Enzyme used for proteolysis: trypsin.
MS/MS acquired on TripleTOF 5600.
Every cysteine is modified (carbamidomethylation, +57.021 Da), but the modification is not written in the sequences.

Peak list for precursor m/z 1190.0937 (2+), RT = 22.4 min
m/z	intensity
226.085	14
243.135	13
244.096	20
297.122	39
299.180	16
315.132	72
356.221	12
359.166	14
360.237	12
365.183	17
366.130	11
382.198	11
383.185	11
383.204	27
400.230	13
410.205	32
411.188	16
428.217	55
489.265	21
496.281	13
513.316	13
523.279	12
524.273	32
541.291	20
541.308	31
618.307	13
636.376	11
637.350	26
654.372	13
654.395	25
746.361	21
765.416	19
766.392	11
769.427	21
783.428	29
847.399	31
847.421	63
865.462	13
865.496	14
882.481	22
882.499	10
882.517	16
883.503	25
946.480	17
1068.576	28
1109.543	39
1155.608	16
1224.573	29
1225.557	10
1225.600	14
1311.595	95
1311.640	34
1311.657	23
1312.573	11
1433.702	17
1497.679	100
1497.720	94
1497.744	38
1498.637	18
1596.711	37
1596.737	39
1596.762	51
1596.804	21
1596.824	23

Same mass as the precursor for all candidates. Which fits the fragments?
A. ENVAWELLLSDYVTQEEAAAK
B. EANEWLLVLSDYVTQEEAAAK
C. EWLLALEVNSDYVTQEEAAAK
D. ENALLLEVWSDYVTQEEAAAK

The answer is ENALLLEVWSDYVTQEEAAAK, option D.

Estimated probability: 99%
Fragment ions: 226.085 is b2-18, 243.135 is internal LE, 244.096 is b2, 297.122 is b3-18, 315.132 is b3, 356.221 is internal LLE, 366.130 is internal SDY, 410.205 is b4-18, 411.188 is b4-17, 428.217 is b4, 489.265 is y5, 523.279 is b5-18, 524.273 is b5-17, 541.291 is b5, 618.307 is y6, 636.376 is b6-18, 637.350 is b6-17, 654.372 is b6, 746.361 is y7, 765.416 is b7-18, 766.392 is b7-17, 783.428 is b7, 847.421 is y8, 865.462 is b8-17, 882.499 is b8, 946.480 is y9, 1068.576 is b9, 1109.543 is y10, 1155.608 is b10, 1224.573 is y11, 1311.595 is y12, 1433.702 is b12, 1497.679 is y13, 1596.762 is y14